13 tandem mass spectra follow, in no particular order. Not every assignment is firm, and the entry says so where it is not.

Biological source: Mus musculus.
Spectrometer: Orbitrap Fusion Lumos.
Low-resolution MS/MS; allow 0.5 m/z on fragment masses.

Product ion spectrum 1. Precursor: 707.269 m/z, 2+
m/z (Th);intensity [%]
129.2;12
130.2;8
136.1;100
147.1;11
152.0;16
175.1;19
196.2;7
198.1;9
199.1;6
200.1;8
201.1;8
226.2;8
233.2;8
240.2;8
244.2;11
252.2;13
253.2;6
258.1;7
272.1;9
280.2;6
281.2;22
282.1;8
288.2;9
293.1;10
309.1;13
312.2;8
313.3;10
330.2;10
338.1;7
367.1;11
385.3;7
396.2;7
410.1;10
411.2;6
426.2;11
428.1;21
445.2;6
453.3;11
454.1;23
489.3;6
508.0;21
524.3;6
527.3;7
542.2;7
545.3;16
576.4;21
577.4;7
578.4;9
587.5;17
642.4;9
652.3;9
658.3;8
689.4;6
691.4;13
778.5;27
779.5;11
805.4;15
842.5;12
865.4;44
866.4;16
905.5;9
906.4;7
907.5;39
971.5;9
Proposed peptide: TS[Phospho]S[Phospho]LSSDSSNLR
Probability correct: 45%
Competing matches: T[Phospho]SS[Phospho]LSSDSSNLR [30%]; T[Phospho]S[Phospho]SLSSDSSNLR [20%]
Taxon: Mus musculus
Peak identities, assuming the first: y1 at 175.1, y2 at 288.2, b3-H3PO4 at 338.1, y3-NH3 at 385.3, y4 at 489.3, y10-H3PO4++ at 524.3, y5 at 576.4, y5 iso1 at 577.4, y6 at 691.4, y7 at 778.5, y7 iso1 at 779.5, y8 at 865.4, y8 iso1 at 866.4

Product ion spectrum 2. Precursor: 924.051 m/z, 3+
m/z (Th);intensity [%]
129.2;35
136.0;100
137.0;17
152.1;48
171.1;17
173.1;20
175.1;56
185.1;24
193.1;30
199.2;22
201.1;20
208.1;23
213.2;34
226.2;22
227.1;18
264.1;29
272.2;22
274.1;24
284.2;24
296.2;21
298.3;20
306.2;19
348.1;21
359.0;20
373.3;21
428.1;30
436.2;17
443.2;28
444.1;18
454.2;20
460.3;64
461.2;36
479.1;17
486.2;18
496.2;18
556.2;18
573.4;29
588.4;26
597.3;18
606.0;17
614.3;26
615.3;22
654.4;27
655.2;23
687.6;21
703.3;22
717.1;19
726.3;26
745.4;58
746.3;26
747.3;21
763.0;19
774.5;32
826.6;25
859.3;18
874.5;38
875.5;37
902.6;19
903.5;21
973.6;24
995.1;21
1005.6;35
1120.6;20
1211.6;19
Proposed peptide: no reliable match

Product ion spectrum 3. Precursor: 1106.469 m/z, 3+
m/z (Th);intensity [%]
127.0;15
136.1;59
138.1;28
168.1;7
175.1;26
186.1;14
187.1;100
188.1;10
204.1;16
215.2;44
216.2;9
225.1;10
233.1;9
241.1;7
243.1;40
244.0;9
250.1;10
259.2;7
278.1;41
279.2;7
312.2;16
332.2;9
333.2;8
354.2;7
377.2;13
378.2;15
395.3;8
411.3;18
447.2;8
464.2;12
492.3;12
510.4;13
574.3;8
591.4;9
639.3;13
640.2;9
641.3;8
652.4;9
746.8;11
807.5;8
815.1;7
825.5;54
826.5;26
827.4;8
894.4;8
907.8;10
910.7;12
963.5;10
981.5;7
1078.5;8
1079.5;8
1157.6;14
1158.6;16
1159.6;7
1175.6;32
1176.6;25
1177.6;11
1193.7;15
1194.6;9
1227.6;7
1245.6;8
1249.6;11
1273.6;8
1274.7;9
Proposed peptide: not identified

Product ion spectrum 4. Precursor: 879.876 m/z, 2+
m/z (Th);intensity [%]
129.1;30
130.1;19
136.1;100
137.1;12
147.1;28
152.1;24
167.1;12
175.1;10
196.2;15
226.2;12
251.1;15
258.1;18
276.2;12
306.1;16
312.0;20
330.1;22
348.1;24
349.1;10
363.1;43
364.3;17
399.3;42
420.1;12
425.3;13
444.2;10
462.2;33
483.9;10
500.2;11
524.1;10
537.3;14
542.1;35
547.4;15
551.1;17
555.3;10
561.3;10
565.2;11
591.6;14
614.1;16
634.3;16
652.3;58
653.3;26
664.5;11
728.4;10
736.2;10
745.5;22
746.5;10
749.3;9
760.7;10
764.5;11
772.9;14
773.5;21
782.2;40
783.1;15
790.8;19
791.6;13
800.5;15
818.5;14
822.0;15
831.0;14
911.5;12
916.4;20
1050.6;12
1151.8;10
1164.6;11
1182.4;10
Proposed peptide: AGGGRPSS[Phospho]PS[Phospho]PSVVSEK
Probability correct: 55%
Competing matches: AGGGRPS[Phospho]SPS[Phospho]PSVVSEK [40%]
Taxon: Mus musculus
Peak identities, assuming the first: b2 at 129.1, y1 at 147.1, y2-H2O at 258.1, y2 at 276.2, y3 at 363.1, b5 at 399.3, y4-H2O at 444.2, y4 at 462.2, a7 at 555.3, y5 at 561.3, b7-H2O at 565.2, b8-H3PO4 at 652.3, b8-H3PO4 iso1 at 653.3, y7-NH3 at 728.4, y7 at 745.5, y7 iso1 at 746.5, b9-H3PO4 at 749.3, precursor-H3PO4++ at 831.0, y9-H3PO4 at 911.5, b10-H3PO4 at 916.4

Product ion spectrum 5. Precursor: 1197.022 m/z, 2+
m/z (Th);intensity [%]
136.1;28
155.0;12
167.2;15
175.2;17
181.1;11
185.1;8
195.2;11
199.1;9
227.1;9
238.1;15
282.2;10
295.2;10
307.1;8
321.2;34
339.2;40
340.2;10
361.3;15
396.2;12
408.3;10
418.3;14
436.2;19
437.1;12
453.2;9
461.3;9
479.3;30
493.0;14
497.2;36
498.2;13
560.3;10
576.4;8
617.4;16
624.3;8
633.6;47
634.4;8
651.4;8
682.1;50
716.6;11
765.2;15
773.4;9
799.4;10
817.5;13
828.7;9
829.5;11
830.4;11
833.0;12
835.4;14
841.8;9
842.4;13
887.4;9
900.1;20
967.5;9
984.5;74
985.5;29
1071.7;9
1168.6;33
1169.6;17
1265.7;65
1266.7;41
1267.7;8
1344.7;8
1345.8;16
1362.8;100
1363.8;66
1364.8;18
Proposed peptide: AS[Phospho]PTGTPGTT[Phospho]PPPSPGGGVGGAAWR
Probability correct: 45%
Competing matches: ASPTGT[Phospho]PGTT[Phospho]PPPSPGGGVGGAAWR [20%]; AS[Phospho]PTGTPGT[Phospho]TPPPSPGGGVGGAAWR [15%]; ASPT[Phospho]GTPGTT[Phospho]PPPSPGGGVGGAAWR [5%]
Taxon: Mus musculus
Peak identities, assuming the first: y1 at 175.2, b3-H3PO4 at 238.1, b4-H3PO4 at 339.2, y2 at 361.3, b5-H3PO4 at 396.2, b6-H3PO4 at 497.2, b6-H3PO4 iso1 at 498.2, y5 at 560.3, y6 at 617.4, y14-H2O++ at 624.3, y14++ at 633.6, b8-H3PO4 at 651.4, y15++ at 682.1, y7 at 716.6, y8 at 773.4, y10 at 887.4, y19++ at 900.1, y11-NH3 at 967.5, y11 at 984.5, y11 iso1 at 985.5, y12 at 1071.7, y13 at 1168.6, y13 iso1 at 1169.6, y14 at 1265.7, y14 iso1 at 1266.7, y15-H2O at 1344.7, y15-NH3 at 1345.8, y15 at 1362.8, y15 iso1 at 1363.8

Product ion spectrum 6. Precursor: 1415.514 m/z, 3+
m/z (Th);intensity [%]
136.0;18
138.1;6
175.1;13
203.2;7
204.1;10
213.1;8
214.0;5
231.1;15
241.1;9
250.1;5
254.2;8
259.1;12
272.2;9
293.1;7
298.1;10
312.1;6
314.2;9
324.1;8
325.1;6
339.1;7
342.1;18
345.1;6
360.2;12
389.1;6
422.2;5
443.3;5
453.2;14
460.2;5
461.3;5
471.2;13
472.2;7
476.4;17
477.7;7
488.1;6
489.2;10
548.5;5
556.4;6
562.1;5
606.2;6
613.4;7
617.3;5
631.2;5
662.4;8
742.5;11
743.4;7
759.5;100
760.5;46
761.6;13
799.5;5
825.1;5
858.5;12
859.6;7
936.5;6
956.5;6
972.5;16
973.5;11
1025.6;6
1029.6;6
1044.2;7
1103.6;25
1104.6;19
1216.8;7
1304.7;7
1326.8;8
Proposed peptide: not identified

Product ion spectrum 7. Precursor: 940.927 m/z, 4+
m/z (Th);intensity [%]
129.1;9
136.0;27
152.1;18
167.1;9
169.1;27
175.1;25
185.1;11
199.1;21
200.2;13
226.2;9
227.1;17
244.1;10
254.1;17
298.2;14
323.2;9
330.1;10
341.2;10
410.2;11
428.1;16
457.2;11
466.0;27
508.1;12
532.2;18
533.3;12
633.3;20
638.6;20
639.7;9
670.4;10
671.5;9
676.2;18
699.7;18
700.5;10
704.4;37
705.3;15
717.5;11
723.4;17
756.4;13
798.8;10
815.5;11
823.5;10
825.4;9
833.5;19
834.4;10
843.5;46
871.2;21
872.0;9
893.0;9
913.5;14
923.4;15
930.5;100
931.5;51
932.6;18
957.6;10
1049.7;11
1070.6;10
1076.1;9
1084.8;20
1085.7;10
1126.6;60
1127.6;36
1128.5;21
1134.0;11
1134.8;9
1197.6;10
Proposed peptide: no confident match

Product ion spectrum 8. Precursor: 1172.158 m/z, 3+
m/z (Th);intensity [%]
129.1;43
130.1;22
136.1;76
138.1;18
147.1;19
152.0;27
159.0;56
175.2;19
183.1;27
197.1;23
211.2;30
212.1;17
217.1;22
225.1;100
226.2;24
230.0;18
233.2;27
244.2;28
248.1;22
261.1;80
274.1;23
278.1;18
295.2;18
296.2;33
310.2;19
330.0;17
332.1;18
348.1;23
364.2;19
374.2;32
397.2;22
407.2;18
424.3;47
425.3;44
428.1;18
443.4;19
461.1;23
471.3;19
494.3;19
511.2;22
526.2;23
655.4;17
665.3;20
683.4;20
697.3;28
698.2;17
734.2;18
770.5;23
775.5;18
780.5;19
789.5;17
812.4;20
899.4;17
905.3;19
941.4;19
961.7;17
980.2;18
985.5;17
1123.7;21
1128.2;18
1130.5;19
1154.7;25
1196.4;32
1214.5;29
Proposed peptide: HSAESSTSEDNS[Phospho]PEHPYLPLVTDEDSWYNK
Probability correct: 40%
Competing matches: HSAESS[Phospho]TSEDNSPEHPYLPLVTDEDSWYNK [15%]; HSAES[Phospho]STSEDNSPEHPYLPLVTDEDSWYNK [15%]; HSAESST[Phospho]SEDNSPEHPYLPLVTDEDSWYNK [10%]
Peak identities, assuming the first: y1-H2O at 129.1, Imm-Y at 136.1, y1 at 147.1, Imm-W at 159.0, a2 at 197.1, b2 at 225.1, y2-NH3 at 244.2, y2 at 261.1, b3-H2O at 278.1, b3 at 296.2, a4 at 397.2, b4-H2O or y3-NH3 at 407.2, y3 at 424.3, y7++ at 471.3, b5-H2O at 494.3, y5 at 697.3, b15-H3PO4++ at 789.5, y6 at 812.4, y7 at 941.4, b12-H3PO4 at 1214.5

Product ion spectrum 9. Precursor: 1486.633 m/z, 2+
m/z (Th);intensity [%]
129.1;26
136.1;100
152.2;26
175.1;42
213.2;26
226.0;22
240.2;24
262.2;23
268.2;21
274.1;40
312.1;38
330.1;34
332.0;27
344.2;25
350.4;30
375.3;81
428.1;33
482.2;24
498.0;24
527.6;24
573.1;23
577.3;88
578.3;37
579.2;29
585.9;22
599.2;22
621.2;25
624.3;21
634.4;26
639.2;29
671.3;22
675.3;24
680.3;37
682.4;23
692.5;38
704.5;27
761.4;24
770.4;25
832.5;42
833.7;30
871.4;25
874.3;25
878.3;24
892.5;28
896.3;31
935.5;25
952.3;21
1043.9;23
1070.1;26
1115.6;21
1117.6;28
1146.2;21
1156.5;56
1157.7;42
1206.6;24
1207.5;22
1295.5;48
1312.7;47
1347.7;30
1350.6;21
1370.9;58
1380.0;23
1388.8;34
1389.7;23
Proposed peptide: no reliable match

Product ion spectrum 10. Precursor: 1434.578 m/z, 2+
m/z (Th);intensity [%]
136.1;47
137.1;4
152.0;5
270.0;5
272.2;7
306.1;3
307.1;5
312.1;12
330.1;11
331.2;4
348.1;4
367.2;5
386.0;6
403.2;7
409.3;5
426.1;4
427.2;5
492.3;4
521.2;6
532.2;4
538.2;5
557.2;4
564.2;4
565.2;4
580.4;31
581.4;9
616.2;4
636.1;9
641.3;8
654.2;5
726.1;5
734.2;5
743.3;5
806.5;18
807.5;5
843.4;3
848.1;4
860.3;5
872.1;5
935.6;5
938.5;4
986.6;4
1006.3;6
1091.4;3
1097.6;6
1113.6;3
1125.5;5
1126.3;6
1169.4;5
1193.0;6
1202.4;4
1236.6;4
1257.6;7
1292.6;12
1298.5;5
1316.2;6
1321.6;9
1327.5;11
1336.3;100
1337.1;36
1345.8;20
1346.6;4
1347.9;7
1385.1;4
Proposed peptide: unknown

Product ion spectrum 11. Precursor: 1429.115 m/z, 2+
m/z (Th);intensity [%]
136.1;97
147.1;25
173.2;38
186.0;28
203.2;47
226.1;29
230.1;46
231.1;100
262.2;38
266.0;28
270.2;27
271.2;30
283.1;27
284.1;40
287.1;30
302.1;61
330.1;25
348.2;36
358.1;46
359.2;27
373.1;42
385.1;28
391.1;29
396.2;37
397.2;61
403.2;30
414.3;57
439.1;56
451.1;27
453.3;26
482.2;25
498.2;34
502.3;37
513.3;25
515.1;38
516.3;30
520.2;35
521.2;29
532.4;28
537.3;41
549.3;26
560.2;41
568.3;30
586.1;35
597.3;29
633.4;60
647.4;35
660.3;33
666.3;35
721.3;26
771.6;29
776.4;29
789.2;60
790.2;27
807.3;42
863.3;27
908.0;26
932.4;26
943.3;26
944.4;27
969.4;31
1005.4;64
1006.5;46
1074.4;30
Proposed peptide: unassigned

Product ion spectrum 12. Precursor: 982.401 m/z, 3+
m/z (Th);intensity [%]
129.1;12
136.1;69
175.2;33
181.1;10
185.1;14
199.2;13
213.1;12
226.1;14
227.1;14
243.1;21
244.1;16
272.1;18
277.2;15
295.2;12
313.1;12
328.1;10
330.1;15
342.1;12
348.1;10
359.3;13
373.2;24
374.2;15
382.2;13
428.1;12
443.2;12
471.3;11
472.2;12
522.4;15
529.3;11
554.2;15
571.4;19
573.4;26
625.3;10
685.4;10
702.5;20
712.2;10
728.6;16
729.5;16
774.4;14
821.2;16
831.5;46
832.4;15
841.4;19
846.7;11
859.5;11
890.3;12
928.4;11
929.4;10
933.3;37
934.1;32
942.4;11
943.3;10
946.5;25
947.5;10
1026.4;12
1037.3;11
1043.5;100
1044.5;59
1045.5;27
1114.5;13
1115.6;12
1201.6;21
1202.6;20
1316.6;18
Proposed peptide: RS[Phospho]SS[Phospho]NESFSSNQSADSAPDEETLALR
Probability correct: 35%
Competing matches: RSS[Phospho]S[Phospho]NESFSSNQSADSAPDEETLALR [35%]; RS[Phospho]S[Phospho]SNESFSSNQSADSAPDEETLALR [10%]
Taxon: Mus musculus
Peak identities, assuming the first: a1 at 129.1, y1 at 175.2, b2-H3PO4 at 226.1, b3-H3PO4 at 313.1, y3 at 359.3, y4 at 472.2, y9++ at 522.4, y5 at 573.4, y6-NH3 or y13-H2O++ at 685.4, y6 at 702.5, b6 at 821.2, y7 at 831.5, y7 iso1 at 832.4, b7-H2O at 890.3, y8 at 946.5, y8 iso1 at 947.5, b8-H2O at 1037.3, y9 at 1043.5, y9 iso1 at 1044.5, y10 at 1114.5, y11 at 1201.6, y12 at 1316.6

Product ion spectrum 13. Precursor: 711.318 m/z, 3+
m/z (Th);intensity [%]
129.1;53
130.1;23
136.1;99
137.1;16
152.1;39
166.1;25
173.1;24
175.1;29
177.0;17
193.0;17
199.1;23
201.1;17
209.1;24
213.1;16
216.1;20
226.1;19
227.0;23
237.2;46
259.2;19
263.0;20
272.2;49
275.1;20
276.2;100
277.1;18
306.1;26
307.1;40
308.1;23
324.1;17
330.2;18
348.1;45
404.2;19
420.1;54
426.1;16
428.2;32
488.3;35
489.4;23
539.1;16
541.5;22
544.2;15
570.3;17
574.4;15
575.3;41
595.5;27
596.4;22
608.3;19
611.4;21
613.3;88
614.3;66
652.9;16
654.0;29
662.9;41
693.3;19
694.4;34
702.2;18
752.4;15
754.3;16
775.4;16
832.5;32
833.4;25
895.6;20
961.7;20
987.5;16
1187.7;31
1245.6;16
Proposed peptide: not identified